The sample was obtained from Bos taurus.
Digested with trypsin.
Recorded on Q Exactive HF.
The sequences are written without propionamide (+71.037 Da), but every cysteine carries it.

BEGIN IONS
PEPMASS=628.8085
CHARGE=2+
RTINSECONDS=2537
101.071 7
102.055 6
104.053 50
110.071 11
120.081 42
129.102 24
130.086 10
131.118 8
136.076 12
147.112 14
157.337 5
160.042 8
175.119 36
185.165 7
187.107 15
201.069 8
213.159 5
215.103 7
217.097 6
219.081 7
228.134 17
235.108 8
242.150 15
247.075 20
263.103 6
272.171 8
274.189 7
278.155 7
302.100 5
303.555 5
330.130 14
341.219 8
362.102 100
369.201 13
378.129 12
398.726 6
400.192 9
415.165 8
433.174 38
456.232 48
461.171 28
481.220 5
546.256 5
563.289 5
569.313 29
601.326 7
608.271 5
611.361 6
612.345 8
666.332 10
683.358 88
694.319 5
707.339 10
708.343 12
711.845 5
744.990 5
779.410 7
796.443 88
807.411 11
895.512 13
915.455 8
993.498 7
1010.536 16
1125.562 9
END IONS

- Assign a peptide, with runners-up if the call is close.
  MDDVINISGHR
Assignment confidence: almost certain, 99%
Other possibilities: none

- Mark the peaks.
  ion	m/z
b3	362.102
y6	683.358
y7	796.443
imm. M	104.053
y4	456.232
a4	433.174
y1	175.119
y5	569.313
b4	461.171
b2	247.075
internal-IN	228.134
y9	1010.536
internal-DV-CO	187.107
internal-DDV	330.130
y3	369.201
y8	895.512
imm. H	110.071
y6-NH3	666.332
y10	1125.562
internal-INI	341.219
internal-VI-CO	185.165
y7-NH3	779.410
internal-DV	215.103
a2	219.081
y7(2+)	398.726
y10(2+)	563.289
internal-VI	213.159

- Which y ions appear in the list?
  y1, y3, y4, y5, y6, y7, y8, y9 and y10.

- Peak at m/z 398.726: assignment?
  The peak at m/z 398.726 belongs to y7(2+), i.e. the last 7 residues (INISGHR), charge 2+.